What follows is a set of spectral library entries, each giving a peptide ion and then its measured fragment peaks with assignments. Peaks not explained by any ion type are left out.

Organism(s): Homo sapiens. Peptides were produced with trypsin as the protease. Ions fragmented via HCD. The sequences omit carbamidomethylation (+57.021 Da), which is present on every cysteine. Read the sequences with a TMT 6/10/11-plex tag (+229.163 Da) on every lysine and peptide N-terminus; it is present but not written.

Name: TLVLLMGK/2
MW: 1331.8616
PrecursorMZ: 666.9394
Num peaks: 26
185.1651 4 internal LV-CO
199.1807 6 internal LL-CO
213.1599 8 internal LV
227.1755 7 internal LL
230.1704 100 tag ion
303.2231 16 a1
326.2439 7 internal LVL
331.2180 54 b1
376.2758 21 y1
416.3071 16 a2
426.2914 6 b2-H2O
433.2974 47 y2
444.3021 67 b2
515.3760 13 a3
543.3708 72 b3
564.3382 47 y3
628.4599 4 a4
656.4548 58 b4
657.9337 5 precursor-H2O^2
677.4221 41 y4
769.5387 39 b5
790.5059 39 y5
889.5745 23 y6
900.5794 12 b6
957.6011 4 b7
1002.6594 14 y7
Posterior probability: 99%

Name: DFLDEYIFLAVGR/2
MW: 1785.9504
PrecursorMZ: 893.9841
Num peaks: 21
102.0556 16 imm E
112.0874 11 imm R-NH3
120.0812 82 imm F
136.0760 51 imm Y
158.0926 6 y1-NH3
175.1191 39 y1
228.1346 5 internal AVG
230.1704 100 tag ion
232.1406 5 y2
345.1972 38 b1
464.2709 13 a2
492.2665 10 b2
720.3781 18 b4
849.4202 21 b5
938.5449 5 y8
1012.4821 22 b6
1067.5879 15 y9
1125.5688 15 b7
1182.6127 10 y10
1295.7010 7 y11
1442.7611 17 y12
Posterior probability: 99%

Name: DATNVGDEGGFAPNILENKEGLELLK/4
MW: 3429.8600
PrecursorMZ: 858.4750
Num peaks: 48
102.0555 12 imm E
120.0812 100 imm F
173.0560 7 internal GD
184.1084 5 internal PN-CO
187.0716 4 internal EG
212.1031 41 internal PN
230.1704 35 tag ion
244.0930 4 internal EN
245.0770 9 internal DE
262.1188 5 internal GGF
272.1243 5 internal VGD
283.1403 3 internal APN
284.0881 3 internal GDE-H2O
302.0985 9 internal GDE
325.1872 21 internal PNI
345.1973 7 b1
359.1198 6 internal GDEG
376.2758 33 y1
416.2344 9 b2
489.3603 18 y2
517.2827 12 b3
602.4443 13 y3
603.3303 4 a4
613.3149 3 b4-H2O
631.3254 53 b4
694.4503 4 y8^2
702.3990 9 a5
730.3938 36 b5
731.4867 12 y4
751.4718 14 y9^2
787.4149 16 b6
815.9929 17 y10^2
872.5354 21 y11^2
901.5927 11 y6
902.4421 28 b7
929.0768 7 y12^2
929.5789 9 y12^2 iso1
986.0991 7 y13^2
1026.1155 6 y14-NH3^2
1030.6354 7 y7
1031.4854 9 b8
1034.6256 50 y14^2
1070.1445 9 y15^2
1088.5066 6 b9
1145.5287 34 b10
1264.6031 6 a11
1292.5974 9 b11
1363.6354 9 b12
Posterior probability: 99%

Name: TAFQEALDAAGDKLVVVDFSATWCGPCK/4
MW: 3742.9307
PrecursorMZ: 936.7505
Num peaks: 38
101.0716 7 imm Q
120.0812 43 imm F
133.0434 13 imm C(cam)
159.0920 79 imm W
230.1705 57 tag ion
260.1397 7 internal TW-CO
288.1346 8 internal TW
300.1558 10 internal ALD
314.1712 7 internal EAL
317.1835 34 y3^2
331.2182 7 b1
345.6943 10 y4^2
376.2760 38 y1
402.2553 10 b2
425.7096 13 y5^2
530.3150 11 internal GDK
536.3068 17 y2
549.3239 13 b3
633.3599 43 y3
677.3830 19 b4
690.3814 100 y4
806.4257 23 b5
850.4120 64 y5
877.4628 21 b6
888.9799 20 b13^2
945.5235 25 b14^2
990.5453 8 b7
995.0584 40 b15^2
1036.4930 20 y6
1044.5917 24 b16^2
1094.1257 13 b17^2
1105.5768 14 b8
1137.5371 7 y7
1151.6401 22 b18^2
1152.1409 43 b18^2 iso1
1216.6543 8 b19-NH3^2
1346.2273 11 b22-NH3^2
1419.6925 7 b12
Posterior probability: 90%

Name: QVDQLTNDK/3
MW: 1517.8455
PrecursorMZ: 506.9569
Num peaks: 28
101.0716 20 imm Q
197.1288 5 internal LT-H2O
215.1027 2 internal VD
215.1391 2 internal LT
216.0980 3 internal TN
230.1705 48 tag ion
244.0930 4 internal DQ
330.2339 8 a1
358.2289 45 b1
376.2759 53 y1
429.3027 7 a2
440.2715 2 b2-NH3
457.2976 28 b2
473.2927 2 y2-H2O
491.3033 27 y2
572.3247 100 b3
588.3198 12 y3-NH3
605.3461 44 y3
672.3883 16 a4
682.3724 3 b4-H2O
683.3562 2 b4-NH3
689.3671 6 y4-NH3
700.3831 69 b4
706.3937 23 y4
785.4725 4 a5
813.4672 8 b5
819.4777 3 y5
896.5028 2 b6-H2O
Posterior probability: 99%